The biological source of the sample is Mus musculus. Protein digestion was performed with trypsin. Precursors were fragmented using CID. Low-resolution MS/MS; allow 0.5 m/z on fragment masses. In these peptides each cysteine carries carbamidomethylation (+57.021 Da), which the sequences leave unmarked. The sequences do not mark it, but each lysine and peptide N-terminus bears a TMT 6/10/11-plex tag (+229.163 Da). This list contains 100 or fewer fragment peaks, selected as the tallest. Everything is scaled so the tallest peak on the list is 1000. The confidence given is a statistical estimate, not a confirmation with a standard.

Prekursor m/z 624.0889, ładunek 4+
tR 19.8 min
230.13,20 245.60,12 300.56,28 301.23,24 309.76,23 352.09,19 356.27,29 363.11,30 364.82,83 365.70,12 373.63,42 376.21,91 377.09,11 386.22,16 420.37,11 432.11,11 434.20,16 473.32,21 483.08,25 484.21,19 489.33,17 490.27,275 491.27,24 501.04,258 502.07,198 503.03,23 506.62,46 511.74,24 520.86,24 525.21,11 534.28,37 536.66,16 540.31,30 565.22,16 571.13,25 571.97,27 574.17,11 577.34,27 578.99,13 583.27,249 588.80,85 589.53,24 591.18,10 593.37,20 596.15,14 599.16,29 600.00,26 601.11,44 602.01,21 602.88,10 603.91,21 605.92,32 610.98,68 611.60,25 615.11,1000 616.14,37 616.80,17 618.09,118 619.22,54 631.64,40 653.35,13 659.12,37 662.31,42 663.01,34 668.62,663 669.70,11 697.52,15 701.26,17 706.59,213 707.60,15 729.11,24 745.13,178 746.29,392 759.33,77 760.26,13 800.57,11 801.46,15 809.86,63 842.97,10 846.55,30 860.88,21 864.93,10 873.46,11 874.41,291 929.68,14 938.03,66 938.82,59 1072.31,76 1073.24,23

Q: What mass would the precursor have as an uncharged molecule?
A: Subtract 1.00728 from the m/z and multiply the result by 4: 2492.326 Da.

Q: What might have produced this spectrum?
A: RKQEEQMETEQQNK [very strong, 99%]

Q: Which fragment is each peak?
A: 376.21 y1 | 377.09 y1 isotope | 490.27 y2 | 491.27 y2 isotope | 583.27 b10+++ | 618.09 y3 | 619.22 y3 isotope | 668.62 b12+++ | 706.59 b13+++ | 746.29 y4 | 759.33 b8++ | 809.86 b9++ | 874.41 b10++

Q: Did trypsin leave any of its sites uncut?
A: 2 skipped, after R1 and K2.

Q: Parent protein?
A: PC4 and SFRS1-interacting protein (Psip1, Q99JF8), residues 314 to 327.

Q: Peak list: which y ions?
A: y1, y2, y3 and y4.

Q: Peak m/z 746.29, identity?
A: Identity of m/z 746.29: y4 - the last 4 residues (QQNK), charge 1+.